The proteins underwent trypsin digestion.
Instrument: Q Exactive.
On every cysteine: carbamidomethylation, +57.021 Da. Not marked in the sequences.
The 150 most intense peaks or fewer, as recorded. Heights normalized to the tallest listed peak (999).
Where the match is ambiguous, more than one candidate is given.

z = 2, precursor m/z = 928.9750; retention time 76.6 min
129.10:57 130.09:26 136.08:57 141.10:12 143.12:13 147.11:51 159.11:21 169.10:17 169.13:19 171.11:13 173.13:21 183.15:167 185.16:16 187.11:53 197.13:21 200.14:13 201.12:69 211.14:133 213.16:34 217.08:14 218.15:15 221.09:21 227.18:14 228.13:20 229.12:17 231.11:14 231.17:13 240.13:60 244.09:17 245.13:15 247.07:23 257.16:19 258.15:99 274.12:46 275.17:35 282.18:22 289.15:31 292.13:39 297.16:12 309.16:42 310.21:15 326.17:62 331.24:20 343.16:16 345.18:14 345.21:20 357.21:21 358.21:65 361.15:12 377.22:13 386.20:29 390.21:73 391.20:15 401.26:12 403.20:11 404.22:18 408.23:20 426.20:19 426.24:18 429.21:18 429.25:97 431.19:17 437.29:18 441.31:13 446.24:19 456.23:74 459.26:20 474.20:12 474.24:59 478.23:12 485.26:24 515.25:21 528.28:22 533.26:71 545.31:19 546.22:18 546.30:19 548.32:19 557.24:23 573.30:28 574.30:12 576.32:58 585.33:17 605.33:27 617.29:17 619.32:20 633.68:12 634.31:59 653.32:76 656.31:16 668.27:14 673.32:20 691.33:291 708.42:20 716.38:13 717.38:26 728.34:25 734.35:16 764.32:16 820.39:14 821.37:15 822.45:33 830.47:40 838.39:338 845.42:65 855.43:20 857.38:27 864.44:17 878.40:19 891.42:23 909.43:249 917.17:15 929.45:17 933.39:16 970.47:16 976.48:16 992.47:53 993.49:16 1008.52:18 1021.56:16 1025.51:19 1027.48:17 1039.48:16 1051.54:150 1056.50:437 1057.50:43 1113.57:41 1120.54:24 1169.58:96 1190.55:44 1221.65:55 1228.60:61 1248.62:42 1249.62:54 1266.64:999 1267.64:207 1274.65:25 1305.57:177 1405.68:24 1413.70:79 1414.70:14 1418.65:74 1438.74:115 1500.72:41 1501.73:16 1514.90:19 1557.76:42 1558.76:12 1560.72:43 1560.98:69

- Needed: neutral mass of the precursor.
  The expression (m/z − 1.00728) × 2 evaluates to 1855.935 Da.

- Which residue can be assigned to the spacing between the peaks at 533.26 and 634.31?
  The gap is 101.05, which matches threonine (T), residue mass 101.05.

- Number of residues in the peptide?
  Its length is 17 residues.

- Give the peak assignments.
  147.11,y1
275.17,y2
404.22,y3
533.26,y4
634.31,y5
691.33,y6
838.39,y7
909.43,y8
1056.50,y9
1169.58,y10
1266.64,y11
1413.70,y12
1557.76,y14
187.11,b2
357.21,b4
129.10,y1-H2O
130.09,y1-NH3
257.16,y2-H2O
258.15,y2-NH3
386.20,y3-H2O
515.25,y4-H2O
673.32,y6-H2O
820.39,y7-H2O
821.37,y7-NH3
891.42,y8-H2O
1039.48,y9-NH3
1248.62,y11-H2O
169.10,b2-H2O
282.18,b3-H2O
426.24,b5-H2O
573.30,b6-H2O
159.11,a2
143.12,int LG-CO
171.11,int LG
173.13,int SL-CO
183.15,int PI-CO
201.12,int SL
211.14,int PI
245.13,int FP
274.12,int GSF-H2O
292.13,int GSF
345.18,int SLGS
358.21,int FPI
429.25,int PIFA
576.32,int PIFAF
574.30,b6-H2O 13C
1057.50,y9 13C
1249.62,y11-H2O 13C
1267.64,y11 13C
1414.70,y12 13C
1558.76,y14 13C

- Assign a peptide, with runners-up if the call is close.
  VSLGSFPIFAFGTEEQK [0.99]